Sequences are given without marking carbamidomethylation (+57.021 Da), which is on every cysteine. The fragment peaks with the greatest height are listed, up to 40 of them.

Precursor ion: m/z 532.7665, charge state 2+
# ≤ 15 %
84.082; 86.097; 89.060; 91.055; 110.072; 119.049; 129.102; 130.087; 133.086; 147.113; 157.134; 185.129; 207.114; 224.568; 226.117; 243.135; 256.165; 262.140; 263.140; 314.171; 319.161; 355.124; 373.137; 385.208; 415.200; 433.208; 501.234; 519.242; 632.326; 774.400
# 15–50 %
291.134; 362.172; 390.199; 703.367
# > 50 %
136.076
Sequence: [+27.9949]-VYAAIEAGDK (prob. 85%)
Modified residues: formylation on the N-terminus
Chemical formula: C47H73N11O17
Mass error: -0.1 ppm
Cleavages seen: 8 of 9
Neutral mass: 1063.518 Da
Residues the ladder does not order: V1-Y2
Assignments:
ion	m/z
y1	147.113
y2	262.140
y3	319.161
y4	390.199
y5	519.242
y6	632.326
y7	703.367
y8	774.400
b2	291.134
b3	362.172
b4	433.208
y1-H2O	129.102
y1-NH3	130.087
y5-H2O	501.234
b4-H2O	415.200
a2	263.140
internal AI-CO	157.134
internal AI	185.129
internal IE	243.135
internal AAI	256.165
internal AIE	314.171
internal EAGD	373.137
internal AAIE	385.208
imm K-NH3	84.082
imm L/I	86.097
imm Y	136.076

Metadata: Digestion: trypsin. These are HCD spectra.